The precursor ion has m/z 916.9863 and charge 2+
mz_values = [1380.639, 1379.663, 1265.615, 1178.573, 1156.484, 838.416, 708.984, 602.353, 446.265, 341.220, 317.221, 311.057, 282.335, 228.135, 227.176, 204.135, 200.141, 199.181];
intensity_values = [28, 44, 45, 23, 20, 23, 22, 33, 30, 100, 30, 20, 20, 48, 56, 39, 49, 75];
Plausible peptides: {"LLNINSFDQWGVELGK": 0.99}
Modified residues: none | Elemental formula: C84H129N21O25 | Mass error: +6.1 ppm | Explained intensity: 81% | Neutral mass: 1831.958 Da | Residues the ladder does not order: F7-W10, G11-V12, G15-K16
Ions assigned: 199.18 = a2, 200.14 = int(LN-CO), 204.14 = y2, 227.18 = b2, 228.14 = int(LN), 317.22 = y3, 341.22 = b3, 446.27 = y4, 602.35 = y6, 1178.57 = y10, 1265.62 = y11, 1379.66 = y12

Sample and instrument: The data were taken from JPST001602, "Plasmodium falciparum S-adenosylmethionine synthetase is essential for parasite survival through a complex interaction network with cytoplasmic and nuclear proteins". Recorded for this sample: organism: Plasmodium falciparum; strain: NF54; extract: streptavidin pull-down of biotinylated proteins; method: nanoLC-MS/MS Orbitrap Exploris 480 DDA positive mode. Enzymatic digestion was performed using trypsin. The technique used to fragment the peptides was HCD.